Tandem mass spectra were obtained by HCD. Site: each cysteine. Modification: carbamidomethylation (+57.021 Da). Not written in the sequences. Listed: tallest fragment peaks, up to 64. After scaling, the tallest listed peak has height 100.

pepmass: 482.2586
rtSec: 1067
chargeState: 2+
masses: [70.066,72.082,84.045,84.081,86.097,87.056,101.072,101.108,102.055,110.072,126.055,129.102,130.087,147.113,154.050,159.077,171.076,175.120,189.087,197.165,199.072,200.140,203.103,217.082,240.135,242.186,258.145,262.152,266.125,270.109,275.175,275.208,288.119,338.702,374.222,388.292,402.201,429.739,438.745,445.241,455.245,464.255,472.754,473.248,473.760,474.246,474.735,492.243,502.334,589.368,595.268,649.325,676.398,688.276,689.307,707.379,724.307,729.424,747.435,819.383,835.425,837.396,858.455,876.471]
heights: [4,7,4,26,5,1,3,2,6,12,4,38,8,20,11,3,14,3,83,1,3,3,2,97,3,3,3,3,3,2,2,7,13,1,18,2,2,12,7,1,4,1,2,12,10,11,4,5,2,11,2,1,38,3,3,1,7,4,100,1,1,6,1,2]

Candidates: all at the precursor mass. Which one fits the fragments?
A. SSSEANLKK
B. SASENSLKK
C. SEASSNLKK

Answer: C

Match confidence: very strong
Fragment assignments: 147.113 -> y1+, 275.208 -> y2+, 388.292 -> y3+, 502.334 -> y4+, 589.368 -> y5+, 676.398 -> y6+, 338.702 -> y6++, 747.435 -> y7+, 374.222 -> y7++, 876.471 -> y8+, 438.745 -> y8++, 217.082 -> b2+, 288.119 -> b3+, 689.307 -> b7+, 129.102 -> y1-H2O+, 130.087 -> y1-NH3+, 729.424 -> y7-H2O+, 429.739 -> y8-H2O++, 199.072 -> b2-H2O+, 270.109 -> b3-H2O+, 189.087 -> a2+, 473.248 -> parent-H2O++, 159.077 -> int AS, 242.186 -> int LK, 402.201 -> int SSNL, 84.045 -> E-H2O immonium, 84.081 -> K-NH3 immonium, 86.097 -> L/I immonium, 87.056 -> N immonium, 101.108 -> K immonium, 102.055 -> E immonium